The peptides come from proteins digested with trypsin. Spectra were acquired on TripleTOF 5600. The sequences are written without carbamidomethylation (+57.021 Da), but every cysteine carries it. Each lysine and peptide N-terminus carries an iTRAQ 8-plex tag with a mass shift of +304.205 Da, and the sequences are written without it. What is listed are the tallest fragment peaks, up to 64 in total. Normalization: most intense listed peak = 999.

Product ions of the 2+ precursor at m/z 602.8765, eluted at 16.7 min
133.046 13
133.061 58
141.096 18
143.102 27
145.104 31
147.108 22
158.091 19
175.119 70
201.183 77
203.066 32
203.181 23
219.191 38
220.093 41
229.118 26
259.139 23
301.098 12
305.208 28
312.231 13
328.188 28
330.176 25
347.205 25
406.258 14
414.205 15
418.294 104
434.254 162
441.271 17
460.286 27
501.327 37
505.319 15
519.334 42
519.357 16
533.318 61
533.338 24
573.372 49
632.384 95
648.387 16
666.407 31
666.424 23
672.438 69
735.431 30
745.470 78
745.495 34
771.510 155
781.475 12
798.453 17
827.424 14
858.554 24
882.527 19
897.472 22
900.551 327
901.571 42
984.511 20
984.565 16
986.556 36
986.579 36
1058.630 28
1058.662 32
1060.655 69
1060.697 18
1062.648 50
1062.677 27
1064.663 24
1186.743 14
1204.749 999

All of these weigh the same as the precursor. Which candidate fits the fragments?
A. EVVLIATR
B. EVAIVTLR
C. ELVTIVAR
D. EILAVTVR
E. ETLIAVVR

Best fit: A

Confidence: 99%
What each peak is:
mz,ion
158.091,y1-NH3
175.119,y1
259.139,y2-NH3
330.176,y3-NH3
347.205,y3
406.258,a1
434.254,b1
460.286,y4
505.319,a2
533.318,b2
573.372,y5
632.384,b3
672.438,y6
745.470,b4
771.510,y7
858.554,b5
1204.749,precursor